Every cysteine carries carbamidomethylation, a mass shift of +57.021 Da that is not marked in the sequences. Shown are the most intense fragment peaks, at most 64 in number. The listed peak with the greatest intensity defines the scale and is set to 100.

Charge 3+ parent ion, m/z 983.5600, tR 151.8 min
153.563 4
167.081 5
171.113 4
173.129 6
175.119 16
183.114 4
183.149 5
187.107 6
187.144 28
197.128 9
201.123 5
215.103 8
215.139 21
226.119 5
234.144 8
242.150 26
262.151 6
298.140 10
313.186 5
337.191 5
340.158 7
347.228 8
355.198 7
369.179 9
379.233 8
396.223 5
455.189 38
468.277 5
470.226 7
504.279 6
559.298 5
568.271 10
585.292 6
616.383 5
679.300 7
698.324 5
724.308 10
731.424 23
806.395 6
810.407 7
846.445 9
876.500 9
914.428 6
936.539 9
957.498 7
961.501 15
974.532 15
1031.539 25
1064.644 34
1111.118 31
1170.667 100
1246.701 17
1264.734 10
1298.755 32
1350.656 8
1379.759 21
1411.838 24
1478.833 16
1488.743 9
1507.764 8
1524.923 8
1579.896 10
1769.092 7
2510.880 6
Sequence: TILQASLPQNDIEILKPVNMLLSIQR as its M+1 isotope
Posterior probability: 90%
Other possibilities: -
Mods: none | Intensity explained: 45% | Bond coverage: 10 of 25
Fragment matches:
ion	m/z
y1	175.12
a2	187.14
b2-H2O	197.13
b2	215.14
internal LQA	313.19
internal PQN	340.16
internal PQND	455.19
internal PQNDI	568.27
y5	616.38
y8	974.53
y19++	1111.12
y10	1170.67
y22++	1246.70
y11	1298.76
y12	1411.84
y13	1524.92

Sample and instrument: The sample was sourced from Homo sapiens. Sample details: material: monocyte culture supernatant (secretome); method: SDS-PAGE in-gel digest, nanoLC-MS/MS Q Exactive HCD, label-free. The sample was digested using trypsin. Fragmentation | HCD.